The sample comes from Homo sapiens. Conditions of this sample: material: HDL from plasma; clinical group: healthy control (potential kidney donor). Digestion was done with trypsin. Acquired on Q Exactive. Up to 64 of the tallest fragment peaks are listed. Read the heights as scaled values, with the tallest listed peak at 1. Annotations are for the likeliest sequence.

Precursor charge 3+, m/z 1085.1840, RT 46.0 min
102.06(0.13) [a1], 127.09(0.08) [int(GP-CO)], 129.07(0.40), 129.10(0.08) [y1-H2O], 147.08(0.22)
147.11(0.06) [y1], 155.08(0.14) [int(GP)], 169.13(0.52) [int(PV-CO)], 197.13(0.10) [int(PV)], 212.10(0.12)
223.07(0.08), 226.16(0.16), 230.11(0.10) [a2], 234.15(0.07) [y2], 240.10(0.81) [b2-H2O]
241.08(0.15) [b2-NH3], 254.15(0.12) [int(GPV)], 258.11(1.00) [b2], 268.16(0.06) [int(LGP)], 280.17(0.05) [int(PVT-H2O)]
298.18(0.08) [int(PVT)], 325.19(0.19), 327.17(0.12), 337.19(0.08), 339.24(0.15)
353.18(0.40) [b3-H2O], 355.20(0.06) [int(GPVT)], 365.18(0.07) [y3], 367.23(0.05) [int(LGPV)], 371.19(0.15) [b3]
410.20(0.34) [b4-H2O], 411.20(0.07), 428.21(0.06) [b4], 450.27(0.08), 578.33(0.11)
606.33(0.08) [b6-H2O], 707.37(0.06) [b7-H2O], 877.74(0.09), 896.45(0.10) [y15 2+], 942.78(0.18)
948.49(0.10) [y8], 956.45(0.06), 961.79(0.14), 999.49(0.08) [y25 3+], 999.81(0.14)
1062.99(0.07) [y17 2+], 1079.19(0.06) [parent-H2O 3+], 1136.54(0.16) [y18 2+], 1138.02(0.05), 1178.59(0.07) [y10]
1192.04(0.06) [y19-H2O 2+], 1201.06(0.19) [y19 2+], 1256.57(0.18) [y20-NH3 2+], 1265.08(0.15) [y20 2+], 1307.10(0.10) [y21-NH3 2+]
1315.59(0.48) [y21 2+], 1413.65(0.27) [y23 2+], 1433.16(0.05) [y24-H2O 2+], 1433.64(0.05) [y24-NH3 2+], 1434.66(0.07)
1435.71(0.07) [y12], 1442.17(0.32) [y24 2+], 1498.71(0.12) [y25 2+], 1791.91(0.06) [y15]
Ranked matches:
1) EQLGPVTQEFW(+31.99)DNLEKETEGLRQEMSK: fairly high, 85%
Chemical formula: C139H217N37O51S
Intensity explained: 75%
Organism: Homo sapiens
Residues the ladder does not order: E1-Q2, P5-V6, W11-D12, N13-E15, K16-E17, T18-E19, G20-E24